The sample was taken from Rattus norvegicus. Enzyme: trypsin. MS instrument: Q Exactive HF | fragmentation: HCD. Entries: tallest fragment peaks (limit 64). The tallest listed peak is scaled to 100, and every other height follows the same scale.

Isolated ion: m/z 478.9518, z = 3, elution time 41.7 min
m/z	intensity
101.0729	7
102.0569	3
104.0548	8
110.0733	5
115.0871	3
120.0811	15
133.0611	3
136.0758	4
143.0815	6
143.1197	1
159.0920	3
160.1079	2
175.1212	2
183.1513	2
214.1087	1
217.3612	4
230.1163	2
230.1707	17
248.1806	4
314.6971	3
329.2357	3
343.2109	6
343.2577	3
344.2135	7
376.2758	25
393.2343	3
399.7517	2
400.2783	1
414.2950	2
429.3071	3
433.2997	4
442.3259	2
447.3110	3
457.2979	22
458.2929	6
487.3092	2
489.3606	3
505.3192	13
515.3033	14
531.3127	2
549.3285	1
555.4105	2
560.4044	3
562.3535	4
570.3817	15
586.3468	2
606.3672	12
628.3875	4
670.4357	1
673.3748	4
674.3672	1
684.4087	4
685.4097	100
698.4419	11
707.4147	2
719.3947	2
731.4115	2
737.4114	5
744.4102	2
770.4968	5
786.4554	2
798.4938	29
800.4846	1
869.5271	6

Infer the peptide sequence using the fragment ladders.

Precursor at m/z 478.9518 and 3+, hence neutral mass 1433.834 Da.

y series | from C-terminus | start H2O + H+ (19.018):
y1 376.2758: +357.2580 = K(+229.16)
y2 505.3192: +129.0434 = E
y3 606.3672: +101.0480 = T
y4 737.4114: +131.0442 = M
Delta (MH+ - last y): 697.43 = an unresolved gap

b ladder, read from the N-terminal end, beginning with a proton (1.007):
b1 344.2135: +343.2062 = N with the terminal +229.16
b2 457.2979: +113.0844 = L/I
b3 570.3817: +113.0838 = L/I
b4 698.4419: +128.0602 = Q

The sequence assigned to this spectrum is [TMT6plex]-NLLQMTEK[TMT6plex], and its computed mass is 1433.832 Da. These steps cannot tell L from I.

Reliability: near certain
Explained peaks: 376.28 -> y1+, 505.32 -> y2+, 606.37 -> y3+, 737.41 -> y4+, 344.21 -> b1+, 457.30 -> b2+, 570.38 -> b3+, 698.44 -> b4+, 487.31 -> y2-H2O+, 719.39 -> y4-H2O+, 429.31 -> a2+, 104.05 -> immonium M, 230.17 -> tag ion